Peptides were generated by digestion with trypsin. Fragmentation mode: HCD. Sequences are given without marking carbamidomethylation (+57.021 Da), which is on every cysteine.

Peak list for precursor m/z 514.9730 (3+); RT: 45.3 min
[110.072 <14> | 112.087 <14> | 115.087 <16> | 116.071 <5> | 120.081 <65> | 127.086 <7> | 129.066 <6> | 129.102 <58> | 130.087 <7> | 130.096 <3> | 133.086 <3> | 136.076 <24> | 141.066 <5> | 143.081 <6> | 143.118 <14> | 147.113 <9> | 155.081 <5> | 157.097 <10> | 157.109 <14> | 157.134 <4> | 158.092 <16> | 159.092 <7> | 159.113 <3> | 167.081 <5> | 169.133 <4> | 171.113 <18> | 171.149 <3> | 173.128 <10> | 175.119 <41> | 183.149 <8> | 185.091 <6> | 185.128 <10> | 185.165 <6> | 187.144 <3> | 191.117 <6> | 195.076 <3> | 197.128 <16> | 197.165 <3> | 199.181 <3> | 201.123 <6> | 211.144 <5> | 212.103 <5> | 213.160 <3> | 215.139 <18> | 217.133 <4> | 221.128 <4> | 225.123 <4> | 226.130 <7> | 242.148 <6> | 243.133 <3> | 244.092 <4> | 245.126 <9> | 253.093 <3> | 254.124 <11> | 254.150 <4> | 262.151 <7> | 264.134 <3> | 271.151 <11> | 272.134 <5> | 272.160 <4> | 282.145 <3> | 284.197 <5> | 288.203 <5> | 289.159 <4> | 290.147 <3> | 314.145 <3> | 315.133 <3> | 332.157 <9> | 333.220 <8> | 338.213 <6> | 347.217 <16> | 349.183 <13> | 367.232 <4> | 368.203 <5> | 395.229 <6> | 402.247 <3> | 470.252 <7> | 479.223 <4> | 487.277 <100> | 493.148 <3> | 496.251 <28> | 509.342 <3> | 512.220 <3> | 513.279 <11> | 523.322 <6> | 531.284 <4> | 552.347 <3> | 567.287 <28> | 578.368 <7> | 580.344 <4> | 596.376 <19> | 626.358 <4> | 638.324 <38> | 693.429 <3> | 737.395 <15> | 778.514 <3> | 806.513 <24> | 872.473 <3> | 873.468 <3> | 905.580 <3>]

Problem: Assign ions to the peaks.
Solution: y1 at 175.12 | y2 at 262.15 | y3 at 349.18 | y4 at 496.25 | y5 at 567.29 | y6 at 638.32 | y7 at 737.40 | b2 at 171.11 | b3 at 284.20 | b5 at 509.34 | b6 at 596.38 | b7 at 693.43 | b7++ at 347.22 | b8 at 806.51 | b9 at 905.58 | y1-H2O at 157.11 | y1-NH3 at 158.09 | y2-NH3 at 245.13 | y3-NH3 at 332.16 | y4-NH3 at 479.22 | b6-H2O at 578.37 | b7-H2O++ at 338.21 | a2 at 143.12 | a8 at 778.51 | int. VAA at 242.15 | int. PSP-H2O at 264.13 | int. PSP at 282.15 | int. PSPI at 395.23 | immonium R-NH3 at 112.09 | immonium F at 120.08

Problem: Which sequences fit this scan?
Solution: LGIKPSPIVAAFSSR (confident)

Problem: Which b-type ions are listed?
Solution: b2, b3, b5, b6, b7, b8 and b9.

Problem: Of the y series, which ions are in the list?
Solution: y1, y2, y3, y4, y5, y6 and y7.

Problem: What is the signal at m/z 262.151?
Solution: The ion at m/z 262.151 is y2, corresponding to the last 2 residues (SR), charge 1+.